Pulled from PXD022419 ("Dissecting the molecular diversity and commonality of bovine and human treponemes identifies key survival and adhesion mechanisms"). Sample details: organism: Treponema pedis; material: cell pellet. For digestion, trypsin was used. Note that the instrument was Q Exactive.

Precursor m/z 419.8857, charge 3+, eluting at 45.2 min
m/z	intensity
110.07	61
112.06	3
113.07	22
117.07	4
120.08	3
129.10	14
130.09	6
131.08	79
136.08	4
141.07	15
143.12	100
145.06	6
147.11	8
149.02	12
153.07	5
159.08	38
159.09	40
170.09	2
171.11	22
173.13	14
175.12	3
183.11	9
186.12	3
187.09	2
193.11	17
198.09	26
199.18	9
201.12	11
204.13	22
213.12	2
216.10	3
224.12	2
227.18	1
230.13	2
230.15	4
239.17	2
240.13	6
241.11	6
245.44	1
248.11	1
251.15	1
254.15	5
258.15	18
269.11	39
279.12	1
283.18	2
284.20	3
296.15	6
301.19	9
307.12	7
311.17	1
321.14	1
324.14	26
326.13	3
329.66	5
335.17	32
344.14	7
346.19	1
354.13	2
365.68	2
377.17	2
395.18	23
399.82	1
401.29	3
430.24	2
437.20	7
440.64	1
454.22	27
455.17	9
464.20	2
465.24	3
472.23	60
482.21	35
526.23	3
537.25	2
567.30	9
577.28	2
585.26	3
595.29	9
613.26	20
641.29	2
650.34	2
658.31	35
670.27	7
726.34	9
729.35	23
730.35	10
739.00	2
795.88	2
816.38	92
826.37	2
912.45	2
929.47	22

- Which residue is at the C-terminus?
  Lysine (K)

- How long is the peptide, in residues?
  Length: 12 residues.

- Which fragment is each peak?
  {"internal SG-CO": 117.07, "y1-H2O": 129.10, "y1-NH3": 130.09, "a2": 131.08, "b2-H2O": 141.07, "internal GI-CO": 143.12, "internal SG": 145.06, "y1": 147.11, "b2": 159.08, "imm(W)": 159.09, "internal GI": 171.11, "internal LS-CO": 173.13, "internal LS-H2O": 183.11, "y2-H2O": 186.12, "b3-H2O": 198.09, "internal IL-CO": 199.18, "internal LS": 201.12, "y2": 204.13, "b3": 216.10, "internal IL": 227.18, "internal SGI-H2O": 240.13, "internal HM-CO": 241.11, "internal SGI": 258.15, "internal HM": 269.11, "internal GIL": 284.20, "internal WH-CO": 296.15, "b4-H2O": 311.17, "y5-NH3^2+": 321.14, "internal WH": 324.14, "internal HMG": 326.13, "y5^2+": 329.66, "y3": 335.17, "internal AWH": 395.18, "y4-H2O": 454.22, "y8^2+": 465.24, "y4": 472.23, "internal SAWH": 482.21, "internal AWHM": 526.23, "y5-NH3": 641.29, "y5": 658.31, "y6": 729.35, "y7": 816.38, "y8-NH3": 912.45, "y8": 929.47}

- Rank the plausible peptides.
  ASGILSAWHMGK
Probability correct: 99%

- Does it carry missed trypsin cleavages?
  No site was missed.